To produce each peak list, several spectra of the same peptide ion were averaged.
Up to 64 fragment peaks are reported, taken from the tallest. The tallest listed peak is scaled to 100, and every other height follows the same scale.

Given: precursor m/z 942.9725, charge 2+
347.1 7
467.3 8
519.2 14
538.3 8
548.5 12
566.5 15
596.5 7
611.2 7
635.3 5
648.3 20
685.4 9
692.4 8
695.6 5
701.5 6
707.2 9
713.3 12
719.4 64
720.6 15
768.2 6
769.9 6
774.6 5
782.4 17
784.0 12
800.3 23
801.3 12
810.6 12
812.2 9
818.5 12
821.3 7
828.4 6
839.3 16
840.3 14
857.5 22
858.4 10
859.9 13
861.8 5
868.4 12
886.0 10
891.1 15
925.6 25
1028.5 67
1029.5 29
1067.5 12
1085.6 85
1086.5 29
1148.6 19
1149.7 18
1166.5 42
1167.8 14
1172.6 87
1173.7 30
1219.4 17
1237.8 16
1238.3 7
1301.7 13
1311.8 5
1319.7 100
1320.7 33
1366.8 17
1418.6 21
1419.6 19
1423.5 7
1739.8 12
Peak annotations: {"y3": 347.1, "y5": 519.2, "y6": 648.3, "y7": 719.4, "y8": 818.5, "y10": 1028.5, "y11": 1085.6, "y12": 1172.6, "y13": 1319.7, "y14": 1418.6, "b4": 467.3, "b5": 566.5, "b6": 713.3, "b7": 800.3, "b8": 857.5, "b10": 1067.5, "b11": 1166.5, "b12": 1237.8, "b13": 1366.8, "b14": 1423.5, "y13-H2O": 1301.7, "y15-H2O²⁺": 774.6, "b7-H2O": 782.4, "b8-H2O": 839.3, "b11-H2O": 1148.6, "a5": 538.3, "a6": 685.4, "y7 13C": 720.6, "b7 13C": 801.3, "b8 13C": 858.4, "y10 13C": 1029.5, "y11 13C": 1086.5, "y12 13C": 1173.7, "y13 13C": 1320.7, "y14 13C": 1419.6}
Sequences that fit:
1. DGFFVFSGPLVAEGDTVK 99%
Mods: none; Theoretical neutral mass: 1883.9305 Da; Matched intensity: 76%; Backbone bonds with an ion: 11 of 17; Protein match: Histone promoter control protein 2 (hpc2, O43083)

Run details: Organism of origin: Schizosaccharomyces pombe. MS2 fragmentation method: CID. MS2 resolution: low (0.5 m/z tolerance).